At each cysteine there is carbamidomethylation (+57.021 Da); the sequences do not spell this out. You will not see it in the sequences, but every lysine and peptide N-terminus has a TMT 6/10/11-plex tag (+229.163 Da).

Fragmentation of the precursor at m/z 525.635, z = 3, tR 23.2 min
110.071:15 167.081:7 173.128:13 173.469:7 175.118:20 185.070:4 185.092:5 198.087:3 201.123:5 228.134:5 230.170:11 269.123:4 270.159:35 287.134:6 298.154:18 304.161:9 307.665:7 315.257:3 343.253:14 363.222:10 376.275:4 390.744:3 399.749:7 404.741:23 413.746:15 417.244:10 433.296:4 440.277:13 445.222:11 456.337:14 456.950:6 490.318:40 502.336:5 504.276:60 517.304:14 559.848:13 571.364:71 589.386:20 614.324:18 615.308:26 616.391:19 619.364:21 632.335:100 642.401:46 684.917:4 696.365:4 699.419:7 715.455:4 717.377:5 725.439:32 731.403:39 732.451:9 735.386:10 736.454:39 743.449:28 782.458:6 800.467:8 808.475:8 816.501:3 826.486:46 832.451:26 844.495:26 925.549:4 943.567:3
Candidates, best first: {"IIDATTVQSIER": "99%"}
Elemental formula: C65[13C]4H120N17[15N]O23
Intensity explained: 61%
From protein: Coatomer subunit gamma (CTHT_0012100, G0S125)
Residues: 127-138
Species: Chaetomium thermophilum
Measured neutral mass: 1573.883 Da
Order not shown by the fragments: none
Peaks accounted for: 632.335 is y5, 571.364 is b3, 504.276 is y4, 826.486 is b6-H2O, 642.401 is b4, 731.403 is y6, 725.439 is b5-H2O, 743.449 is b5, 832.451 is y7, 615.308 is y5-NH3, 844.495 is b6, 175.118 is y1, 614.324 is y5-H2O, 456.337 is b2, 343.253 is b1, 173.128 is int TV-CO, 230.170 is intact tag, 417.244 is y3, 304.161 is y2, 307.665 is y5-H2O²⁺, 287.134 is y2-NH3, 228.134 is int VQ, 201.123 is int TV, 715.455 is a5, 925.549 is b7-H2O, 315.257 is a1, 943.567 is b7, 816.501 is a6

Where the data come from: Derived from Thermochaetoides thermophila. Sample conditions: strain: CGMCC 3.17990; material: mycelium; medium: CCM medium; time: 3 days growth; temperature: 30, 50 and 55 °C mixed in one TMT set; fraction: 17. Proteins were proteolysed with trypsin. The peptide ions were fragmented by HCD; the mass spectrometer was Q Exactive Plus.